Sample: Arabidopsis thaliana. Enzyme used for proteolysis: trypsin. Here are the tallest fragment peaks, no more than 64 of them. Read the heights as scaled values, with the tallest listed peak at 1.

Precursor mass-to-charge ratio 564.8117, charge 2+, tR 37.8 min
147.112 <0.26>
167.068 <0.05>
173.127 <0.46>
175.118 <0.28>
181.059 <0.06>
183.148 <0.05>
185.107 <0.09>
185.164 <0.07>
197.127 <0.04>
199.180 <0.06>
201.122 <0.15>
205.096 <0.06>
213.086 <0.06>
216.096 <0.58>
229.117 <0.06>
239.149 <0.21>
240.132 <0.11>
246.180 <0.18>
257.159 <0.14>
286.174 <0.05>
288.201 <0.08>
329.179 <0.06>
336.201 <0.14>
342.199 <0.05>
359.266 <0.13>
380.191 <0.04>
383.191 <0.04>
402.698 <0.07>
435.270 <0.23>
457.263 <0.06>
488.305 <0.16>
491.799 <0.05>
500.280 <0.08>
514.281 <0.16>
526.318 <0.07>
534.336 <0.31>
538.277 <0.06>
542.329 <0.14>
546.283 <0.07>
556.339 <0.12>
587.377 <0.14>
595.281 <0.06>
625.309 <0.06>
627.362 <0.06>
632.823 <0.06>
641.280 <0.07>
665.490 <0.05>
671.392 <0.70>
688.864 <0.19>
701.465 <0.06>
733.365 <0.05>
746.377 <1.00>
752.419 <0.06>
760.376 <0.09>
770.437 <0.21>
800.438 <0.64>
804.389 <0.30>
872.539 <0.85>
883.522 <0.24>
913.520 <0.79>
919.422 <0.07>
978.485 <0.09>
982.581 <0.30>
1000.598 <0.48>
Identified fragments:
175.12 → y1
288.20 → y2
435.27 → y3
534.34 → y4
671.39 → y5
336.20 → y5++
800.44 → y6
913.52 → y7
457.26 → y7++
216.10 → b2
329.18 → b3
595.28 → b5
380.19 → internal LEH
Shortlist:
1. SQLEHVFIR: 0.99
Molecular formula: C51H81N15O14; Precursor error: +0.1 ppm; Matched intensity: 34%; Bond coverage: 7 of 8; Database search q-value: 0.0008; Precursor neutral mass: 1127.609 Da